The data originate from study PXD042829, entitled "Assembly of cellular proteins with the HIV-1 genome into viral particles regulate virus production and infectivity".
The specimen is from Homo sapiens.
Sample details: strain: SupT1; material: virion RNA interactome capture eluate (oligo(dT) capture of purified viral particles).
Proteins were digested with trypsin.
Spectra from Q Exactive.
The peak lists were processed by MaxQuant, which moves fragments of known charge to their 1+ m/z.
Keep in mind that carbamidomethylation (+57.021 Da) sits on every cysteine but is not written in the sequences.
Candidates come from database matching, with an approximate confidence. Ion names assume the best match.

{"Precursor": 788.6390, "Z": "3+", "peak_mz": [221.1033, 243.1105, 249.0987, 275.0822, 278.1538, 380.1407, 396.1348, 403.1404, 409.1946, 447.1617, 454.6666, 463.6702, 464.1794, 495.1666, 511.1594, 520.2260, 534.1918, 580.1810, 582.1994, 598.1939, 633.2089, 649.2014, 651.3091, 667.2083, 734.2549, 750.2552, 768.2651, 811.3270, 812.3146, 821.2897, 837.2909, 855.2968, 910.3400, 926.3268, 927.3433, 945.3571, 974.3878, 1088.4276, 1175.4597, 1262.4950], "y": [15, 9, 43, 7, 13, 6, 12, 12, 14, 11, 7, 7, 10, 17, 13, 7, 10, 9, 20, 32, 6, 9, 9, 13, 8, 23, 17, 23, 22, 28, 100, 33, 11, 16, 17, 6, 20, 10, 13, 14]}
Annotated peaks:
278.1538 y2+
409.1946 y3+
811.3270 y6+
974.3878 y7+
1088.4276 y8+
1175.4597 y9+
1262.4950 y10+
249.0987 b2+
396.1348 b3+
511.1594 b4+
598.1939 b5+
520.2260 y4-NH3+
447.1617 b4-CH4SO+
534.1918 b5-CH4SO+
580.1810 b5-H2O+
667.2083 b6-H2O+
768.2651 b7-H2O+
855.2968 b8-H2O+
926.3268 b9-H2O+
463.6702 b9-H2O++
221.1033 a2+
243.1105 int NQ
275.0822 int CN
403.1404 int CNQ
Potential peptides:
- [Gln->pyro-Glu]-QHM[Oxidation]DSSTSAASSSNYCNQMMK [99%]
Chemical formula: C91H142N28O38S4
Intensity explained: 55%
Bonds covered: 11 of 20
Species: Bos taurus